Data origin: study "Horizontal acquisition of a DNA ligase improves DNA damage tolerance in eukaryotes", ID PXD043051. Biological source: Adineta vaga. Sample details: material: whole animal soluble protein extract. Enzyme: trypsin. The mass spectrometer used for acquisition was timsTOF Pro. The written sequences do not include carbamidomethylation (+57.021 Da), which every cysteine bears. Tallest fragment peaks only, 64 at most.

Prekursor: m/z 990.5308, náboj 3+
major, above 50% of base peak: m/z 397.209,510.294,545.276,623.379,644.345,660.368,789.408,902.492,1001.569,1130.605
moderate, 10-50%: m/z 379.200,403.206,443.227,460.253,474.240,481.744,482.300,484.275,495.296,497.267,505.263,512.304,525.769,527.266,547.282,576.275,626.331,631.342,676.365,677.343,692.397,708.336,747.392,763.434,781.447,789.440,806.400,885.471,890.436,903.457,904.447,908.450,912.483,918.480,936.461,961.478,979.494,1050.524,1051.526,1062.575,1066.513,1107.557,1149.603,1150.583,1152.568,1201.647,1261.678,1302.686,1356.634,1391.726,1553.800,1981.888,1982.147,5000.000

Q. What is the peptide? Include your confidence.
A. VTMAAAVYTAAVIEYLTAEVLELSGNAAK
Assignment confidence: 99%
Alternative assignments: -

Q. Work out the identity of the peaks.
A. 789.408 (y8), 902.492 (y9), 660.368 (y7), 545.276 (b6), 644.345 (b7), 1130.605 (y11), 1001.569 (y10), 547.282 (y6), 1302.686 (y13), 1201.647 (y12), 961.478 (b10-18), 460.253 (y5), 908.450 (b9), 979.494 (b10), 474.240 (b5), 527.266 (b6-18), 1149.603 (b12), 1391.726 (b14), 505.263 (internal VIEY), 1050.524 (b11), 890.436 (b9-18), 626.331 (b7-18), 403.206 (b4), 443.227 (y5-17), 885.471 (y9-17)

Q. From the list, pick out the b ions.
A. b4, b5, b6, b7, b9, b10, b11, b12 and b14.

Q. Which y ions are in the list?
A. y5, y6, y7, y8, y9, y10, y11, y12 and y13.